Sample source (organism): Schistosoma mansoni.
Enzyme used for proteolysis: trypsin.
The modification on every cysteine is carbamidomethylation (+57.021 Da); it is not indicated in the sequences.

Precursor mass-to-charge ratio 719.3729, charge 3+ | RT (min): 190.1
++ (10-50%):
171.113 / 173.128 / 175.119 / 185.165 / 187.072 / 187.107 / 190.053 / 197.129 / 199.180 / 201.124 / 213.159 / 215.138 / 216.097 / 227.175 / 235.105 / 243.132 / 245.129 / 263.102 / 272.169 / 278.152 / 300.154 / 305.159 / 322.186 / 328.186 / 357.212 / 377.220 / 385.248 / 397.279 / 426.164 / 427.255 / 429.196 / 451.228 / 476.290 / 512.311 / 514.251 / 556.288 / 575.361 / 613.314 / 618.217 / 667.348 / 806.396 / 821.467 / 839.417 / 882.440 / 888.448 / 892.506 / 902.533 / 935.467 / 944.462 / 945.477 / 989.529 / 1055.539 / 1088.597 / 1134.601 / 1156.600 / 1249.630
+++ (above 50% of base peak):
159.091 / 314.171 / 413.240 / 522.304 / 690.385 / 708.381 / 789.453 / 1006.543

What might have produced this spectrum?
#1 LKDFYSQWGEIVDVVVMK (0.99)

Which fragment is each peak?
159.09 = immonium W, 278.15 = y2, 300.15 = int. GEI, 314.17 = int. VDV, 328.19 = int. IVD, 357.21 = b3, 377.22 = y3, 413.24 = int. VDVV, 426.16 = int. DFY, 427.26 = int. IVDV, 476.29 = y4, 575.36 = y5, 667.35 = b5, 690.39 = y6, 789.45 = y7, 882.44 = b7, 902.53 = y8, 1088.60 = y10

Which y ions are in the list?
y2, y3, y4, y5, y6, y7, y8 and y10.